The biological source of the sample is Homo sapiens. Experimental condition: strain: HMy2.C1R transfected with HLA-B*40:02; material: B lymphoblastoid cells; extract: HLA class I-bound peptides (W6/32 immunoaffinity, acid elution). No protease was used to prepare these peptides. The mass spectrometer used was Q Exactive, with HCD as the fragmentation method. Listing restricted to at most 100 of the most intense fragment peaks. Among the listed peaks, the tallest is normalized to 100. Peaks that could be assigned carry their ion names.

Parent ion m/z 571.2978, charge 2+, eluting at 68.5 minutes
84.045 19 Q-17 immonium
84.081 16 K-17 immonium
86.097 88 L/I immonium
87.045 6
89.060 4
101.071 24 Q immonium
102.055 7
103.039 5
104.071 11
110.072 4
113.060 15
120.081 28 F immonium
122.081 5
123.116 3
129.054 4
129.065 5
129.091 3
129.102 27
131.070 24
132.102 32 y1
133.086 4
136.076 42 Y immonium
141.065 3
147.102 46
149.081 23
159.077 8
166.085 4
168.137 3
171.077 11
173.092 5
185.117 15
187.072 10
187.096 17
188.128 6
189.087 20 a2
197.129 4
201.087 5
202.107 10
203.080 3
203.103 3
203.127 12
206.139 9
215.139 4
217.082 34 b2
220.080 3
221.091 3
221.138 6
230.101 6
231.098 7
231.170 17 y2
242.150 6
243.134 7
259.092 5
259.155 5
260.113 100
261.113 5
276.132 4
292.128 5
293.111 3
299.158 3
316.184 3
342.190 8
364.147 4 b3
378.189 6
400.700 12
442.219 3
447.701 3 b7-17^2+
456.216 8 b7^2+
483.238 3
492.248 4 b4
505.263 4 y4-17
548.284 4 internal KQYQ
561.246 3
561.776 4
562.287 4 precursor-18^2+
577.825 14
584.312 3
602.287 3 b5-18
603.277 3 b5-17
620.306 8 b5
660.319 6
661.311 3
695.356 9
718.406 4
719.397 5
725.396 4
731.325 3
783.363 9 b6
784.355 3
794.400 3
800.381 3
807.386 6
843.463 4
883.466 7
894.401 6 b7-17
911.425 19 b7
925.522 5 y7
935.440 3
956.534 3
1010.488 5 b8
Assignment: TDFKQYQVL
Posterior probability: 99%
Mods: none
Elemental formula: C53H80N12O16
Calculated mass: 1140.5815 Da
Bond coverage: 7 of 8
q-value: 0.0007
Source protein: Pre-mRNA-processing-splicing factor 8 (PRPF8, Q6P2Q9)
Neutral mass: 1140.581 Da
Residues whose order the peaks leave open: T1-D2